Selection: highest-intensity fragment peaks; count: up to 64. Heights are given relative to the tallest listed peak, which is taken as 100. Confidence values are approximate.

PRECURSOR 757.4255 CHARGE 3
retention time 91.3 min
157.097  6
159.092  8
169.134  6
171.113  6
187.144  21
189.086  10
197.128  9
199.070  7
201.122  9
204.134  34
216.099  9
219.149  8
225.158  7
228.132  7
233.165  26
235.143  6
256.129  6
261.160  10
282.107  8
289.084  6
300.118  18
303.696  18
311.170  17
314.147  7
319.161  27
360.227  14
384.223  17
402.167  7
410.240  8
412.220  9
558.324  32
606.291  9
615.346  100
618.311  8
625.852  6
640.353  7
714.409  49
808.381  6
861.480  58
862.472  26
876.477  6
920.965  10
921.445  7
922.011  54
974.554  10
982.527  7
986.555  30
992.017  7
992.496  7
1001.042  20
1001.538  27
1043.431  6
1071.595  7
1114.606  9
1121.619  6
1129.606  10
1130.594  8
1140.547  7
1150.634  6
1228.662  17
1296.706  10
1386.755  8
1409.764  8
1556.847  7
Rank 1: VGLGTPNRPIGSFLFVGPTGVGK, probability 0.99
Mods: none
Chemical formula: C105H168N28O28
Precursor error: -1.6 ppm
Cleavages seen: 11 of 22
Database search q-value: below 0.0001
Protein match: ATP-dependent Clp protease ATP-binding subunit (IGS65_005135, A0AAX1JZI0)
Position in protein: 472-494
Taxon: Streptococcus mutans
Observed mass: 2269.255 Da
Identified fragments:
204.134: y2 +GK
360.227: y4 +GV
558.324: y6 +PT
615.346: y7 +G
714.409: y8 +V
861.480: y9 +F
974.554: y10 +L
1121.619: y11 +F
922.011: y18 2+
1001.042: y20 2+ +GT
157.097: b2 +VG
1296.706: b13
1409.764: b14 +L
1556.847: b15 +F
410.240: b5-H2O
640.353: b13-NH3 2+
171.113: int. GL
228.132: int. GLG
233.165: int. FL-CO
256.129: int. GTP
261.160: int. FL
412.220: int. PTGVG
1001.538: y20 2+ isotope

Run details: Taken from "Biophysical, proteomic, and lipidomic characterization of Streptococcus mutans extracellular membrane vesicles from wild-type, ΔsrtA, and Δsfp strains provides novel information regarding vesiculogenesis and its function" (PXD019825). Origin (species): Streptococcus mutans serotype C. Recorded for this sample: material: cytoplasmic membrane; medium: Terleckyj defined medium; genotype: srtA deletion. Enzyme: trypsin. Recorded on Q Exactive HF.